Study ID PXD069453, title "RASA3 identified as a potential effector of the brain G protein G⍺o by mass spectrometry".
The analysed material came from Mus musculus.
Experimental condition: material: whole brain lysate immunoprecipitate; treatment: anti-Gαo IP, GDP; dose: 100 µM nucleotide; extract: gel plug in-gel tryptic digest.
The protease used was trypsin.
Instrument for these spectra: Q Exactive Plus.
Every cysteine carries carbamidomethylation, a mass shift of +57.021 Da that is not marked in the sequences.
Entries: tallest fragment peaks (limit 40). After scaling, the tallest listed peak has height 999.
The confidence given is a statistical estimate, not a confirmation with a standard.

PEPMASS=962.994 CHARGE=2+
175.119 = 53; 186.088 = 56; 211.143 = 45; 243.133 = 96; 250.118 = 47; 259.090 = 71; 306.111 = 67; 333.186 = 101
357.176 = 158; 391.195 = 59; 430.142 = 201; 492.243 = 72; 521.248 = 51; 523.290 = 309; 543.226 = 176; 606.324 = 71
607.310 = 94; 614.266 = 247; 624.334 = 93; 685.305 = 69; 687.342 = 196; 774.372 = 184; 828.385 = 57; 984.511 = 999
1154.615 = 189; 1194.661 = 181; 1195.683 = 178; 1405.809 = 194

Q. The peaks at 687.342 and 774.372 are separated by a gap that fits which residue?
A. The interval measures 87.030 and matches serine (S), residue mass 87.032.

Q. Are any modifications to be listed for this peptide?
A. Yes, list cyclisation to pyroglutamate on the N-terminus and oxidation on M7.

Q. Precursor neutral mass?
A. 1923.973 Da, where the mass equals 2 times (m/z − 1.00728).

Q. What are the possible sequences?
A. [-17.0265]-QLANITM[+15.9949]GLPLSPAADSAR
Assignment confidence: very high, 99%
Next best: n/a

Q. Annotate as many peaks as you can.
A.
mz,ion
175.119,y1
186.088,internal-AN
211.143,internal-LP
306.111,internal-TM[+15.9949]G
333.186,y3
523.290,b5
606.324,b6-H2O
607.310,b6-NH3
624.334,b6
687.342,y7
774.372,y8
828.385,b8
984.511,y10
1154.615,y12

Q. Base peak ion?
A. m/z 984.511 is identified as y10, representing the last 10 residues (PLSPAADSAR), charge 1+.

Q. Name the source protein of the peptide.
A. WD repeat-containing protein 7 (Wdr7, Q920I9), residues 1234 to 1252.

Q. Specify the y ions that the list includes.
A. y1, y3, y7, y8, y10 and y12.

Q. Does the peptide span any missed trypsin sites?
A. No.